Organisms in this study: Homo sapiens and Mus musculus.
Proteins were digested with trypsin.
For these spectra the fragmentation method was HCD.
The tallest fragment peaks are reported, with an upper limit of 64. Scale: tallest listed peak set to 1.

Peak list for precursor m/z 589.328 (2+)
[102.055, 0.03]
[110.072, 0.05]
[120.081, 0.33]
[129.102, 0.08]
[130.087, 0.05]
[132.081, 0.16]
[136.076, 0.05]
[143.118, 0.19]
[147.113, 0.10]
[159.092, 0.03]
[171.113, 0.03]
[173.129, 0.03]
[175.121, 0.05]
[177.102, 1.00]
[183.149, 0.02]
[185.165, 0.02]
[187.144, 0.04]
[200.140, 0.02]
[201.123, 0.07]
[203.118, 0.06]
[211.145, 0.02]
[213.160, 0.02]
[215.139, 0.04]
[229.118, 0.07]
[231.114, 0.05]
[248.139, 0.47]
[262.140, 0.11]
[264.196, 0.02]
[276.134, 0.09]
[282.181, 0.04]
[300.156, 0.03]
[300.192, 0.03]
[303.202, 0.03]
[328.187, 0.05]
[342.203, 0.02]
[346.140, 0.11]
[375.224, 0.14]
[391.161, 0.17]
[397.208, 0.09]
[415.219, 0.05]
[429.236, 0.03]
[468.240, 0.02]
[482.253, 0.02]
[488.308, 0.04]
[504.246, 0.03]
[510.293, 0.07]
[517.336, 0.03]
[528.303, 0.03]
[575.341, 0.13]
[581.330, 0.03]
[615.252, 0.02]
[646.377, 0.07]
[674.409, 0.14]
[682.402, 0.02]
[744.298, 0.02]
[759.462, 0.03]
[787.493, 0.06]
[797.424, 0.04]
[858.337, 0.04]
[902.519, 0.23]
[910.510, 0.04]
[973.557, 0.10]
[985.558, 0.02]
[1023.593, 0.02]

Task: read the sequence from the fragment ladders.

In neutral form, the 2+ precursor at m/z 589.328 has a mass of 1176.641 Da.

y series, read from the C-terminus, starting from water plus a proton (19.018):
y1 147.113: +128.095 = K
y2 262.140: +115.027 = D
y3 375.224: +113.084 = L/I
y4 488.308: +113.084 = L/I
y5 575.341: +87.033 = S
y6 674.409: +99.068 = V
y7 787.493: +113.084 = L/I
y8 902.519: +115.026 = D
y9 973.557: +71.038 = A
From the end of the y ladder to the whole peptide (MH+): 204.09 = F with the terminal +57.02

b ladder as read from the N-terminus, with a proton (1.007) as the base:
b2 276.134: +275.127 = a gap that may be F + Q, or K + M(+15.99) (this step gives no order)
b3 391.161: +115.027 = D
b4 504.246: +113.085 = L/I

The peptide comes out as [+57.0215]-FADIVSILDK, calculated mass 1176.639 Da. Note that the steps do not separate L from I.

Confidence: high, 85%
Peaks accounted for:
- Imm-F, 120.081
- y_1-H2O, 129.102
- y_1-NH3, 130.087
- y_1, 147.113
- internal-SI-CO, 173.129
- a_1, 177.102
- internal-IV-CO, 185.165
- internal-SI, 201.123
- internal-IV, 213.160
- internal-DI, 229.118
- a_2, 248.139
- y_2, 262.140
- b_2, 276.134
- internal-IVS-H2O, 282.181
- internal-ADI, 300.156
- internal-IVS, 300.192
- internal-DIV, 328.187
- internal-ILD, 342.203
- y_3, 375.224
- b_3, 391.161
- internal-DIVS, 415.219
- internal-SILD, 429.236
- y_4, 488.308
- b_4, 504.246
- y_5, 575.341
- y_6, 674.409
- y_7, 787.493
- y_8, 902.519
- y_9, 973.557